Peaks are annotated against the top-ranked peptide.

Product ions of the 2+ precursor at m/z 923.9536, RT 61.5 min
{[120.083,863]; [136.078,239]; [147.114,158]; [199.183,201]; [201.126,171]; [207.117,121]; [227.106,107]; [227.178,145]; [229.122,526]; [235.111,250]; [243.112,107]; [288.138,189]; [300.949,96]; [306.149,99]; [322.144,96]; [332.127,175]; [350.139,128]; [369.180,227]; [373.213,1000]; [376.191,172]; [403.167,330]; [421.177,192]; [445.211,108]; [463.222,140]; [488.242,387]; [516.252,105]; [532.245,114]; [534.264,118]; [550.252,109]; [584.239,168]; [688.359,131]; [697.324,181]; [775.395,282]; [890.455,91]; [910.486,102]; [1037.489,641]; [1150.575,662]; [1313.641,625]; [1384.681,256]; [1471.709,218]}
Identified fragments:
y3+ 373.213
Imm-F 120.083
y10+ 1150.575
y9+ 1037.489
y11+ 1313.641
b2+ 229.122
y4+ 488.242
y7+ 775.395
y12+ 1384.681
internal FS 235.111
Imm-Y 136.078
y13+ 1471.709
internal DFSA 421.177
internal FSA-H2O 288.138
b6+ 697.324
internal DFS-H2O 332.127
b3+ 376.191
a2+ 201.126
y1+ 147.114
b4+ 463.222
y6+ 688.359
internal DFS 350.139
internal FS-CO 207.117
b5+ 534.264
b4-H2O+ 445.211
internal PE 227.106
b5-H2O+ 516.252
internal FSA 306.149
internal SAY 322.144
Call: IDFSAYLDFSTVDPEK
Certainty: 99%
Other possibilities: none found
Modified residues: none | Elemental formula: C85H123N17O29 | Intensity explained: 83% | Backbone bonds with an ion: 11 of 15 | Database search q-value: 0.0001 | Source protein: Methionine ABC transporter permease (RAK27_00450, A0AAW9JUG2) | Neutral mass: 1845.893 Da | Order not fixed by the main ion series: I1-D2, D8-F9, T11-V12, P14-E15

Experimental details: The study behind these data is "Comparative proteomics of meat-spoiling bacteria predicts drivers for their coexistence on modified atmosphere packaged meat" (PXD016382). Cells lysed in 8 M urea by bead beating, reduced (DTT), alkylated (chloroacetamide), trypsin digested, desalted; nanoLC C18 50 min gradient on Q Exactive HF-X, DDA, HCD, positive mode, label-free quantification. Conditions of this sample: material: bacterial cells; medium: meat simulation medium; time: exponential growth phase. For digestion, trypsin was used. Fragmentation by HCD; spectra measured on Q Exactive HF-X.